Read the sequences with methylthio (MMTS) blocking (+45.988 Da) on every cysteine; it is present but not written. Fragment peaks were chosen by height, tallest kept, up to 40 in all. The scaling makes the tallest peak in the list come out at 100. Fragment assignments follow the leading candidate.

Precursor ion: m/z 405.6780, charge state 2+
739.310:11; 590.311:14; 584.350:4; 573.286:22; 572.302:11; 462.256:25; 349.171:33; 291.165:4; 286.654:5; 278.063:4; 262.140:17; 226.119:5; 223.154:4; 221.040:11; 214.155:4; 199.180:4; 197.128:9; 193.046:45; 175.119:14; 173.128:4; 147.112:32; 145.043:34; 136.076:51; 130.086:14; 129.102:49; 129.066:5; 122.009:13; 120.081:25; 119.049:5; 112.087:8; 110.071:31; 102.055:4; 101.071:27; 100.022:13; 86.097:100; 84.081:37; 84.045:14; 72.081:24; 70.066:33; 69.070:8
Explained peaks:
86.097: immonium L/I
129.102: y1-H2O
193.046: a2
84.081: immonium K-NH3
349.171: y3
147.112: y1
101.071: immonium Q
462.256: y4
573.286: y5-NH3
262.140: y2
130.086: y1-NH3
590.311: y5
84.045: immonium Q-NH3
739.310: y6
572.302: y5-H2O
221.040: b2
286.654: y5-H2O++
278.063: int(CQ)
ID: ACQISDK
Chance of being right: 99%
Next best: none in contention
Modifications: only the fixed ones
Elemental formula: C31H55N9O12S2
Theoretical neutral mass: 809.3412 Da
Backbone bonds with an ion: 6 of 6
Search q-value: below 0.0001
Source protein: Uncharacterized peptidase YFR006W (YFR006W, P43590)
Location: 243-249
Measured neutral mass: 809.341 Da

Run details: The sample material stems from Saccharomyces cerevisiae. The sample: material: whole cell lysate, affinity pulldown eluate; medium: YPD; time: mid-exponential phase. Proteins were proteolysed with trypsin. Spectra from Q Exactive.